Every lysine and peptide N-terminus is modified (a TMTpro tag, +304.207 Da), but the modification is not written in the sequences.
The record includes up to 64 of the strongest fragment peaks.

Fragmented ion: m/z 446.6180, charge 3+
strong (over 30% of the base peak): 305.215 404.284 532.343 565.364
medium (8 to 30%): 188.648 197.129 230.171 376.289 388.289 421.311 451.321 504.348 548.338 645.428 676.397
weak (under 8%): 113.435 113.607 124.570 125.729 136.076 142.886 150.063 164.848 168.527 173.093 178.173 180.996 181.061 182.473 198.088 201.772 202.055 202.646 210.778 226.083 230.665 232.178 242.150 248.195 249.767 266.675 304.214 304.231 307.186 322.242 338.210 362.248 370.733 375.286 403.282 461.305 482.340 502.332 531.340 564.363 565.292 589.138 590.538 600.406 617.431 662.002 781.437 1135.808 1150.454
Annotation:
mz,ion
451.321,y1
565.364,y2
404.284,b1
532.343,b2
548.338,y2-NH3
376.289,a1
504.348,a2
242.150,int. GAL
305.215,whole tag
Hits:
- VQGALNK (prob. 80%)
Neutral mass: 1336.832 Da

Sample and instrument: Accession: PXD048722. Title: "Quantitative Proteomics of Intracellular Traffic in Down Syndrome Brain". organism=Mus musculus. The sample: strain: Ts65Dn x B6C3F1 offspring; material: cerebral cortex synaptic fraction; extract: Triton-insoluble synaptic fraction. Proteins were digested with trypsin. Source instrument: Orbitrap Fusion.